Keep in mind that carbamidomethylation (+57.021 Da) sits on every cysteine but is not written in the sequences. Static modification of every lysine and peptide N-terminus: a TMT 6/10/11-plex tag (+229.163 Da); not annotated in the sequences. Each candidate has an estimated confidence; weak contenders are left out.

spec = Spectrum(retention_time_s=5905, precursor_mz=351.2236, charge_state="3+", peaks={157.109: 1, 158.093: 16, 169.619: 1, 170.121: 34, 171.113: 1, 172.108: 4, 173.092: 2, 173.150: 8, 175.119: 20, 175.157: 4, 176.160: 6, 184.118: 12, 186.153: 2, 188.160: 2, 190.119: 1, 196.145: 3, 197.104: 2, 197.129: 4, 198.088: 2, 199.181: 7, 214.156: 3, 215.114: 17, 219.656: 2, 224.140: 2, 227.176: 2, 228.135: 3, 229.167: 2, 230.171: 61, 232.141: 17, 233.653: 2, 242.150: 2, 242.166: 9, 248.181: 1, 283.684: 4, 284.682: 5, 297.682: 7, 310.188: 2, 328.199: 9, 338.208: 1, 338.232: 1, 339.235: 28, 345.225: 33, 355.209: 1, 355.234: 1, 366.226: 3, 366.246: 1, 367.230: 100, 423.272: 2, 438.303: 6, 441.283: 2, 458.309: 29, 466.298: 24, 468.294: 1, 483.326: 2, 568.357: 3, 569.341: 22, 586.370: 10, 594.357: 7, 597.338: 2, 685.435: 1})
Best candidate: HVQLLGR
Estimated confidence: confident
Modifications: only the fixed ones | Chemical formula: C44[13C]4H83N14[15N]O11 | Calculated mass: 1050.6501 Da | Share of listed intensity explained: 78% | Cleavages seen: 6 of 6 | Observed mass: 1050.649 Da | Order taken from the database: none
Peaks accounted for: {"175.119": "y1", "232.141": "y2", "345.225": "y3", "458.309": "y4", "586.370": "y5", "685.435": "y6", "367.230": "b1", "184.118": "b1 2+", "466.298": "b2", "233.653": "b2 2+", "594.357": "b3", "297.682": "b3 2+", "157.109": "y1-H2O", "158.093": "y1-NH3", "215.114": "y2-NH3", "328.199": "y3-NH3", "441.283": "y4-NH3", "569.341": "y5-NH3", "339.235": "a1", "438.303": "a2", "171.113": "internal-LG", "199.181": "internal-LL-CO", "214.156": "internal-QL-CO", "227.176": "internal-LL", "228.135": "internal-VQ", "242.150": "internal-QL", "355.234": "internal-QLL", "230.171": "intact tag"}

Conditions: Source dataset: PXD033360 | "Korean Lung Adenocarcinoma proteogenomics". The sample material stems from Homo sapiens. The sample was digested using trypsin. Instrument used: Q Exactive. Fragmentation used: HCD.